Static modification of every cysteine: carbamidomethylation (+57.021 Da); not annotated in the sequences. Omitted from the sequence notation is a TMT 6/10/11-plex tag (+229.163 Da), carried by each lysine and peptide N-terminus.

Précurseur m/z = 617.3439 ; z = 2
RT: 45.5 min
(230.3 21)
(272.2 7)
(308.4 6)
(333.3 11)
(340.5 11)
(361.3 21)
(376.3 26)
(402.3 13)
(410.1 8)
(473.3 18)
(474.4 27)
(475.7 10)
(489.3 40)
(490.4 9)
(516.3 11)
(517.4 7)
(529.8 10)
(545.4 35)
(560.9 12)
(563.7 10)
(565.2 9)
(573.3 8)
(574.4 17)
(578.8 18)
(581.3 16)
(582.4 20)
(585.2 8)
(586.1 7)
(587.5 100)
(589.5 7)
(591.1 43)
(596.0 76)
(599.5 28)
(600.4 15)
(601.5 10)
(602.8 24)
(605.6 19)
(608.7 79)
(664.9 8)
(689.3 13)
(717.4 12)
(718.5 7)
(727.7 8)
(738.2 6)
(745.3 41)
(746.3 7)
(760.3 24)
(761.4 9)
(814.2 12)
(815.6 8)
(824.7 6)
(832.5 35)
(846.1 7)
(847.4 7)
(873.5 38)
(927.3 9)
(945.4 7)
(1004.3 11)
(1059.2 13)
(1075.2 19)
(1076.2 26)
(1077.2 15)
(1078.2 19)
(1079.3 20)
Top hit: MLAAESINR - secure, 99%
Modifications: only the fixed ones
Monoisotopic mass: 1232.6750 Da
Precursor error: -1.4 ppm
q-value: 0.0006
Protein: Serine-protein kinase ATM (ATM, Q13315)
Protein positions: 1087-1095
Measured neutral mass: 1232.673 Da
Fragment matches:
402.3	y3
489.3	y4
689.3	y6
760.3	y7
873.5	y8
361.3	b1
474.4	b2
545.4	b3
745.3	b5
832.5	b6
945.4	b7
272.2	y2-NH3
333.3	a1
608.7	precursor-H2O^2
490.4	y4+i
746.3	b5+i
761.4	y7+i

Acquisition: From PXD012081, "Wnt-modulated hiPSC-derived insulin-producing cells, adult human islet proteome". Taxonomy: Homo sapiens. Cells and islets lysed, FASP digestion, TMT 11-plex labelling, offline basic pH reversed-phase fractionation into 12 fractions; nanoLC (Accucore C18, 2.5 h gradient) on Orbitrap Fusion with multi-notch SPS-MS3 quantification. Recorded for this sample: run type: fraction series; material: hiPSC-derived pancreatic endocrine cells and adult pancreatic islets (mixed in TMT pool); extract: basic pH reversed-phase peptide fraction. Proteolysis was carried out with trypsin. The measurements used Orbitrap Fusion as the mass spectrometer and CID for fragmentation. Fragments were measured at unit resolution, so match them within 0.5 m/z.